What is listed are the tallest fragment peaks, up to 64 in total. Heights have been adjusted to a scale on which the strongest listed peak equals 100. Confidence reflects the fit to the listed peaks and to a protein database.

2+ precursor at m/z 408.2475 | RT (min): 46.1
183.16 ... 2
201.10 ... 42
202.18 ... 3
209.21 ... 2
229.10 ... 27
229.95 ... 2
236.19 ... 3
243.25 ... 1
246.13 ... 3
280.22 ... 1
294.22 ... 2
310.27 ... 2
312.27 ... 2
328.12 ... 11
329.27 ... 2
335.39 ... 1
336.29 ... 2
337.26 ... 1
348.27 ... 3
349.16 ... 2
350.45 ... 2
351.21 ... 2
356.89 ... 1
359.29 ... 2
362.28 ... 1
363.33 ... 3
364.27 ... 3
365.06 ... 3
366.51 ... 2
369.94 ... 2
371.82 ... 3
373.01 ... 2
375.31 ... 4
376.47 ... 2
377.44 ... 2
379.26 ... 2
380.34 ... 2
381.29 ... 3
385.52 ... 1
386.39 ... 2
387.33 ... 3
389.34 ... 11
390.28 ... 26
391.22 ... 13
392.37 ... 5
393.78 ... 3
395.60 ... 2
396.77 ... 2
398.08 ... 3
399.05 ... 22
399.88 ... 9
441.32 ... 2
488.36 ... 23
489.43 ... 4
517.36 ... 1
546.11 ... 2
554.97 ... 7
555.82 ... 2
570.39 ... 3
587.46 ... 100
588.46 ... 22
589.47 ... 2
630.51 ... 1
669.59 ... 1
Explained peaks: 246.13 -> y(2) | 375.31 -> y(3) | 488.36 -> y(4) | 587.46 -> y(5) | 229.10 -> b(2) | 328.12 -> b(3) | 201.10 -> a(2) | 399.05 -> parent-H2O^2+ | 489.43 -> y(4) isotope | 588.46 -> y(5) isotope
Leading candidate: DIVLEVK [near certain]
Chemical formula: C37H66N8O12 | Share of listed intensity explained: 61% | Backbone bonds with an ion: 4 of 6 | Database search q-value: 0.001 | Precursor neutral mass: 814.480 Da | Residues the ladder does not order: D1-I2, V6-K7

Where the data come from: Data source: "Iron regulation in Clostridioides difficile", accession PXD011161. Derived from Clostridioides difficile 050-P50-2011. Sample details: material: cells (cytoplasmic proteome); genotype: wild type; treatment: high iron; dose: 15 µM iron; time: exponential growth phase; medium: Clostridium difficile minimal medium (CDMM). The digesting enzyme was trypsin. Peptides were fragmented with CID and the spectra were recorded on LTQ Orbitrap Elite. Fragments were measured at unit resolution, so match them within 0.5 m/z.